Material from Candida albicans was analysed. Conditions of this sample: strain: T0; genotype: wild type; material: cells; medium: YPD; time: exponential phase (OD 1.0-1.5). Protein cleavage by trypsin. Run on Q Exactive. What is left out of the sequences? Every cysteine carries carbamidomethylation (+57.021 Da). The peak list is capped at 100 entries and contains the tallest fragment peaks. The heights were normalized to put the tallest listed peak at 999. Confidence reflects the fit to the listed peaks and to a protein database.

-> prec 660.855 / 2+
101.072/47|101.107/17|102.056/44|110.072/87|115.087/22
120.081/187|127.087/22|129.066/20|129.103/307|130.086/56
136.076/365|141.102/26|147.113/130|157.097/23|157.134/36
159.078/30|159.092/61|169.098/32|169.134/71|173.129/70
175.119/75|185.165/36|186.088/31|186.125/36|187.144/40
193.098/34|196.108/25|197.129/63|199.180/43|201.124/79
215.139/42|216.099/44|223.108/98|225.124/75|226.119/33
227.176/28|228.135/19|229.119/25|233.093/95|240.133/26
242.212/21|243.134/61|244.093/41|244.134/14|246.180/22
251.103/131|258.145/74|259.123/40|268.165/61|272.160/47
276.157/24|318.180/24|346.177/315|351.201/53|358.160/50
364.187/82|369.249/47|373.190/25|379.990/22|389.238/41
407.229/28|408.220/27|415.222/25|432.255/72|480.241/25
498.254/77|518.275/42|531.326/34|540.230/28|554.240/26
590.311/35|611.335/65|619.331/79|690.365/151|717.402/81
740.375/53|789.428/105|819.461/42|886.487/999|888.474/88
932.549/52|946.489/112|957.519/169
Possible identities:
1) YSLAPVATELEK, 99%
Mods: none
Measured neutral mass: 1319.695 Da
Peak labels: 147.11 (y1), 276.16 (y2), 389.24 (y3), 518.28 (y4), 619.33 (y5), 690.37 (y6), 789.43 (y7), 886.49 (y8), 957.52 (y9), 251.10 (b2), 364.19 (b3), 129.10 (y1-H2O), 130.09 (y1-NH3), 258.15 (y2-H2O), 233.09 (b2-H2O), 346.18 (b3-H2O), 223.11 (a2), 141.10 (internal AP-CO), 169.10 (internal AP), 169.13 (internal PV-CO), 173.13 (internal SL-CO), 197.13 (internal PV), 201.12 (internal SL), 215.14 (internal EL-CO), 225.12 (internal EL-H2O), 243.13 (internal EL), 268.17 (internal APV), 272.16 (internal SLA), 498.25 (internal PVATE), 101.11 (imm K), 102.06 (imm E), 136.08 (imm Y)